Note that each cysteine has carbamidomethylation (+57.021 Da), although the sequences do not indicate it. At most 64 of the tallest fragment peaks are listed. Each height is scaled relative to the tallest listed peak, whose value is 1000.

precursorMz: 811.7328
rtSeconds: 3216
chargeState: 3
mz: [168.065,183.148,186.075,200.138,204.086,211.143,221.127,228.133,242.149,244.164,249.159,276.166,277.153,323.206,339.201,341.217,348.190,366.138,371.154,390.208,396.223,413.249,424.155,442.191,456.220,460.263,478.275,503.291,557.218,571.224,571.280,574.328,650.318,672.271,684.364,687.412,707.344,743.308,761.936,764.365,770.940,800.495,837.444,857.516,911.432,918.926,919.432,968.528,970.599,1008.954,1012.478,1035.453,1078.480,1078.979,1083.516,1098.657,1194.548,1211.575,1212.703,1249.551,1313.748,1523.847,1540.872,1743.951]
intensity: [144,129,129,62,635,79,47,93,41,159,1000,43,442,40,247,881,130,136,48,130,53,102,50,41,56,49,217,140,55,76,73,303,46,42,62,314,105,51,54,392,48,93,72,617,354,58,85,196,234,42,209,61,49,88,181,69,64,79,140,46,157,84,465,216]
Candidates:
* N(HexNAc2Hex3)LTNQLGLLAINTR: 0.90
Modified residues: an N-glycan of composition HexNAc2Hex3 on N1 | Precursor mass error: -5.7 ppm | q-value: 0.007 | Protein's organism: Mus musculus | Neutral mass: 2432.177 Da | Residues whose order the peaks leave open: N1-L2, T13-R14
Assignments: 276.17 [y2], 390.21 [y3], 503.29 [y4], 574.33 [y5], 687.41 [y6], 800.50 [y7], 857.52 [y8], 970.60 [y9], 1098.66 [y10], 1212.70 [y11], 1313.75 [y12], 228.13 [b2], 571.28 [b5], 684.36 [b6], 837.44 [b8-NH3], 200.14 [a2], 168.07 [HexNAc-2H2O oxonium], 186.08 [HexNAc-H2O oxonium], 204.09 [HexNAc oxonium], 366.14 [HexHexNAc oxonium], 770.94 [Y0 2+], 1540.87 [Y0], 1743.95 [Y1], 242.15 [int QL]

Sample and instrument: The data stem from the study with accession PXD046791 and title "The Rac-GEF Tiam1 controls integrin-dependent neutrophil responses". Origin (species): Mus musculus. Sample details: material: neutrophils; treatment: fMLP; bait GST-Rac1-G15A; extract: GST-Rac1-G15A pull-down, high-pH reversed-phase fractions. Proteins were proteolysed with trypsin. Fragmentation was carried out by HCD, with Orbitrap Fusion Lumos as the instrument.